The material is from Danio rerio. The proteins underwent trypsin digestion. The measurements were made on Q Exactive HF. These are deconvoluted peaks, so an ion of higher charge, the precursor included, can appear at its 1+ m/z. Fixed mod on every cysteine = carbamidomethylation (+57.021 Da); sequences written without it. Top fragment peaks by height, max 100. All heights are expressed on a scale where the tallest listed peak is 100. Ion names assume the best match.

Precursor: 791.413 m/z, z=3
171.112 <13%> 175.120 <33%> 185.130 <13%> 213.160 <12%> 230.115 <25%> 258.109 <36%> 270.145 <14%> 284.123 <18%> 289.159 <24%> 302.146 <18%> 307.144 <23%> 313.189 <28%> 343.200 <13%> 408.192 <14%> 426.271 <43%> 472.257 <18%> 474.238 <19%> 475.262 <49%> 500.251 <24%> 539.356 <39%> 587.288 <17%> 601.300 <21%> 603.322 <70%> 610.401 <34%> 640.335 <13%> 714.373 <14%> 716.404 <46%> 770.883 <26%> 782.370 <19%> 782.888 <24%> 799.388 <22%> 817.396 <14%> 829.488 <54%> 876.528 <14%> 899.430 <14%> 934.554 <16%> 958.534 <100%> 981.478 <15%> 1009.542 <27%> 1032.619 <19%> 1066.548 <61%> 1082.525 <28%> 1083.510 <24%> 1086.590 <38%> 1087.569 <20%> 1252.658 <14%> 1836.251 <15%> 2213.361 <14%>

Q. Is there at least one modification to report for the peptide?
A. No, none.

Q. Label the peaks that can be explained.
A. y(1)+ = 175.120, y(2)+ = 289.159, y(4)+ = 475.262, y(5)+ = 603.322, y(6)+ = 716.404, y(7)+ = 829.488, y(8)+ = 958.534, y(9)+ = 1086.590, b(5)+ = 474.238, b(8)+ = 817.396, b(9)-NH3+ = 899.430, TAG internal = 230.115, TAGL internal = 343.200

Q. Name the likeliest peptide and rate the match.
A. MTAGLNQTVQELQELLQSVNR (high)

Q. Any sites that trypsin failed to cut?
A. No.